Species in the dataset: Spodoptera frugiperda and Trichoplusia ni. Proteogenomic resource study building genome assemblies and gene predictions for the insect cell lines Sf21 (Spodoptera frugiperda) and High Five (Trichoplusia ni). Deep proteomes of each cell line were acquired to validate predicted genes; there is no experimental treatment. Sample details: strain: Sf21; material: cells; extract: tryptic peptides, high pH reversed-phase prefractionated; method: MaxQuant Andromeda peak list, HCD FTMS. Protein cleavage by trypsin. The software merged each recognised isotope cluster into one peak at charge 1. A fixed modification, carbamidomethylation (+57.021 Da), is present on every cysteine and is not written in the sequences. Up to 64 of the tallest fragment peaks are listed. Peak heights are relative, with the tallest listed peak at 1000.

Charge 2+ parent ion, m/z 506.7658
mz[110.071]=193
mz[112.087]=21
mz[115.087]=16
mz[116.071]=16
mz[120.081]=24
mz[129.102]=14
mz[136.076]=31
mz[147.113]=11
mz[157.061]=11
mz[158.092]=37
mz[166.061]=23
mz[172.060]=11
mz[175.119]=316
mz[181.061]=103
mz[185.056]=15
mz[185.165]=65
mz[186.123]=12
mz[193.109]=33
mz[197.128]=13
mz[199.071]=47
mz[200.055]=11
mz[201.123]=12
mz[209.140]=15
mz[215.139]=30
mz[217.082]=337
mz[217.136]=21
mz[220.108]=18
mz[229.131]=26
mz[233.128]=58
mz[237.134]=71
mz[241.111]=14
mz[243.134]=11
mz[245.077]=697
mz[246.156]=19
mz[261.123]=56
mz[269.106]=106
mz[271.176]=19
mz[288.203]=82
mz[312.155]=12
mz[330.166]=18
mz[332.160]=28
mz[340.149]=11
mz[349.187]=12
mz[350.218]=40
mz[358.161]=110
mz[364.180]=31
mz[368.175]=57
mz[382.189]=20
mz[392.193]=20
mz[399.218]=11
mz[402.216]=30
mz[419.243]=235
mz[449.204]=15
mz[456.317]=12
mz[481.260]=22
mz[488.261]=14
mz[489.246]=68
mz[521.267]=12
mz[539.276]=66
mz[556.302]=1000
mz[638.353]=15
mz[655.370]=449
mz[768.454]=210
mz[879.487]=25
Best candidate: DELVHMLR
Conf.: 0.99
Mods: none; Precursor error: -0.1 ppm; Backbone bonds with an ion: 6 of 7; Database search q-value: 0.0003; Observed mass: 1011.517 Da; Order not shown by the fragments: D1-E2
Assignments: 175.119 y1; 288.203 y2; 419.243 y3; 556.302 y4; 655.370 y5; 768.454 y6; 245.077 b2; 358.161 b3; 158.092 y1-NH3; 271.176 y2-NH3; 402.216 y3-NH3; 539.276 y4-NH3; 879.487 y7-H2O; 340.149 b3-H2O; 217.082 a2; 330.166 a3; 209.140 internal VH-CO; 215.139 internal EL-CO; 237.134 internal VH; 241.111 internal HM-CO; 243.134 internal EL; 269.106 internal HM; 350.218 internal LVH; 368.175 internal VHM; 382.189 internal HML; 481.260 internal LVHM; 110.071 immonium H; 112.087 immonium R-NH3